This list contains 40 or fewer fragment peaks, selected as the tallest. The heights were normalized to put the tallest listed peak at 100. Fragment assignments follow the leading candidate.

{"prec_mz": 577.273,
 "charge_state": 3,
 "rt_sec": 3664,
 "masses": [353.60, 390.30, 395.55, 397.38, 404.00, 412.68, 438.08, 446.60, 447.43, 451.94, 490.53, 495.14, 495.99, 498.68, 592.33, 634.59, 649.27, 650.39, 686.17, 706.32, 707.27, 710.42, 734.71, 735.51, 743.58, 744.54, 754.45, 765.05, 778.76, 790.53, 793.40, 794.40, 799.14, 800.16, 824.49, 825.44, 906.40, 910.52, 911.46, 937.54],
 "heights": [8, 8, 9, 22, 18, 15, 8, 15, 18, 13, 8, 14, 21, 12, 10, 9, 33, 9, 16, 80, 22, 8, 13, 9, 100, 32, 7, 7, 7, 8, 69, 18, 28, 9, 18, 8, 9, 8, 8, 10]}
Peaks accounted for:
y4 592.33
y5 +G 649.27
y6 +G 706.32
y7 +S 793.40
y7^2+ 397.38
y8 +L 906.40
b7 824.49
b7^2+ 412.68
b8 +L 937.54
b12^2+ 634.59
b7-H2O^2+ 404.00
y5 isotope 650.39
y6 isotope 707.27
y7 isotope 794.40
b7 isotope 825.44
Top hit: LNHFPSQLSGGEC(+57.02)QR (confident)
Matched intensity: 47%

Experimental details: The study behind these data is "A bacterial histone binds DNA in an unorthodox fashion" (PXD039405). Sample details: organism: Bdellovibrio bacteriovorus; material: cells; extract: sucrose gradient top fraction (soluble cytosolic proteins); method: LTQ Orbitrap Velos, CID, 120 min stepped gradient. Cleaved with trypsin. Note that fragmentation was by CID. Expect fragment mass errors of up to 0.5 m/z.